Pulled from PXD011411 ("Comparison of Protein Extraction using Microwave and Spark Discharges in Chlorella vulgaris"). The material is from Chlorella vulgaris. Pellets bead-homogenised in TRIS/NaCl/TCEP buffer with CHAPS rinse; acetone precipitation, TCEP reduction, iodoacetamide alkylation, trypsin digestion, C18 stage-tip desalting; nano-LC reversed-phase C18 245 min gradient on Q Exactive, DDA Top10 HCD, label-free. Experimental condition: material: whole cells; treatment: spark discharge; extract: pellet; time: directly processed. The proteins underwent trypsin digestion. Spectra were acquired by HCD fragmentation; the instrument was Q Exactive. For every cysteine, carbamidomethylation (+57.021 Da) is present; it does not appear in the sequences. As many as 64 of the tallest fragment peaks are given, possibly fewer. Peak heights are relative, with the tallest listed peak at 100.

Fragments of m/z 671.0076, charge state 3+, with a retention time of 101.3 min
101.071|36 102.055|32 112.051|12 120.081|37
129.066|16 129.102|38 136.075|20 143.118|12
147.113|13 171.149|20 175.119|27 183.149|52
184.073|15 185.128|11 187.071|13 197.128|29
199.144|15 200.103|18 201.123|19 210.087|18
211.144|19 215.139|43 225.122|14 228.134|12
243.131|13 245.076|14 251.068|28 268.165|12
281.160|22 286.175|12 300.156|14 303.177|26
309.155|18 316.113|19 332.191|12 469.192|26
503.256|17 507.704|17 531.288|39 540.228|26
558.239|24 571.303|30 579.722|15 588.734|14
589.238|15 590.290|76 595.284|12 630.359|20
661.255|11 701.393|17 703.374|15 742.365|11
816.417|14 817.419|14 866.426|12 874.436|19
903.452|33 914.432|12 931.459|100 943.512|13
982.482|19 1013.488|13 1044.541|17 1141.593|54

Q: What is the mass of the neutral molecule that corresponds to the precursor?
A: It is 2010.001 Da, since (m/z − 1.00728) × 3 gives that value.

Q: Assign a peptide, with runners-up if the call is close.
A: EIEDALAQPLGGNISAEQR 0.99

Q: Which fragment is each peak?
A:
  101.07 imm. Q
  102.06 a1
  175.12 y1
  183.15 int PL-CO
  185.13 int AL
  187.07 int DA
  200.10 int AQ
  201.12 int IS
  211.14 int PL
  215.14 a2
  225.12 b2-H2O
  228.13 int NI
  243.13 b2
  245.08 int ED
  268.17 int PLG
  300.16 int DAL
  303.18 y2
  316.11 int EDA
  469.19 b4-H2O
  503.26 y4
  540.23 b5-H2O
  558.24 b5
  571.30 y11++
  590.29 y5
  703.37 y6
  742.37 b7
  817.42 y7
  874.44 y8
  914.43 y9-NH3
  931.46 y9
  1044.54 y10
  1141.59 y11

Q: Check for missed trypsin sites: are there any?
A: Count: 0.